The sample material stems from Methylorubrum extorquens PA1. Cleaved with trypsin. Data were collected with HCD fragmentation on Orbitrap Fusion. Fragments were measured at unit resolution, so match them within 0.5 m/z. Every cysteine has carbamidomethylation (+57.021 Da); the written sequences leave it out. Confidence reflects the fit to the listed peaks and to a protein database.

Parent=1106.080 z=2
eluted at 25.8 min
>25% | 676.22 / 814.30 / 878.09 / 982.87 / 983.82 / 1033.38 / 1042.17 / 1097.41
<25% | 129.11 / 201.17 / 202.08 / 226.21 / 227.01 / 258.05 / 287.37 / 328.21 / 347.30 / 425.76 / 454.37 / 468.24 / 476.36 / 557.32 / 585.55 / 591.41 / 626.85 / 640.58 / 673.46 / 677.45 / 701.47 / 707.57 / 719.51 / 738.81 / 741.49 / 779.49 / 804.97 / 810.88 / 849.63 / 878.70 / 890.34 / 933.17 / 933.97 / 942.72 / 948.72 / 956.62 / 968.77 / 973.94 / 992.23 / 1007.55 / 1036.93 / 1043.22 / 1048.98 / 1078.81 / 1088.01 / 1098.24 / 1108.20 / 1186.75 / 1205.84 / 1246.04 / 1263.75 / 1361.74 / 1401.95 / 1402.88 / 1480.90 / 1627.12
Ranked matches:
* DLVEGAPKPVKEGATKDEAEK: 99%
Modifications: none
Theoretical neutral mass: 2210.1430 Da
Explained intensity: 47%
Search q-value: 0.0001
From protein: Large ribosomal subunit protein bL12 (rplL, A9W8N7)
Protein positions: 90-110
Species: Methylorubrum extorquens
Observed mass: 2210.145 Da
Stretches of unproven order: P7-K8, P9-V10, K11-E12, G13-T15
Peak assignments:
1097.41 → prec-H2O++
1033.38 → b20++
814.30 → y15++
878.09 → y17++
1048.98 → y20++
476.36 → y4
1401.95 → y13
933.17 → b18++
968.77 → b19++
1627.12 → y15
948.72 → y9
585.55 → b6
942.72 → y18++
1402.88 → y13 M+1
992.23 → y19++
849.63 → y16++
719.51 → y6
1246.04 → b12-H2O
1205.84 → y11
347.30 → y3
591.41 → y5